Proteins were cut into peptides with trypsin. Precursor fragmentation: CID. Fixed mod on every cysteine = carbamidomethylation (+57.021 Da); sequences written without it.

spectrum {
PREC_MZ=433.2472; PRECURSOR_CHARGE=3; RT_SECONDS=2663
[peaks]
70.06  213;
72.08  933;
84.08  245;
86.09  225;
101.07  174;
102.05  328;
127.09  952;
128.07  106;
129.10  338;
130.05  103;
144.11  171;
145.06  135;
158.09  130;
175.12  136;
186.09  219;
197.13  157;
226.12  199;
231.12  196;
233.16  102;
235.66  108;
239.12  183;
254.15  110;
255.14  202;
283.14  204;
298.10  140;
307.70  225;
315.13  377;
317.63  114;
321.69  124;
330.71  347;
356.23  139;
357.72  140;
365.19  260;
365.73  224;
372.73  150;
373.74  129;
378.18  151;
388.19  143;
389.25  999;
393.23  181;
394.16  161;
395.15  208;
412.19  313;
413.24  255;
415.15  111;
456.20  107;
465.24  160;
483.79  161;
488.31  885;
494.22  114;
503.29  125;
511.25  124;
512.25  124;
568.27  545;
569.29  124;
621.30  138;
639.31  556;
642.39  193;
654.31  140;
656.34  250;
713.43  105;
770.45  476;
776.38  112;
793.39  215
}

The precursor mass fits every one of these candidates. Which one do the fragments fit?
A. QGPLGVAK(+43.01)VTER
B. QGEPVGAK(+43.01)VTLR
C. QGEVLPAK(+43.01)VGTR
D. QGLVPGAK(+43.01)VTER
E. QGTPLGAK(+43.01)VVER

Option B.

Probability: 90%
Fragment assignments:
mz,ion
389.25,y3
72.08,Imm-V
488.31,y4
639.31,b7
568.27,b6
770.45,y7-NH3
315.13,b3
102.05,Imm-E
412.19,b4
86.09,Imm-L/I
365.73,y6^2
186.09,b2
793.39,b8-NH3
70.06,Imm-P
395.15,b4-NH3
642.39,y5-NH3
101.07,a1
483.79,y9-NH3^2
298.10,b3-NH3
621.30,b7-H2O
175.12,y1
511.25,b5
494.22,b5-NH3
254.15,internal PVG
235.66,y4-H2O^2
713.43,y6-NH3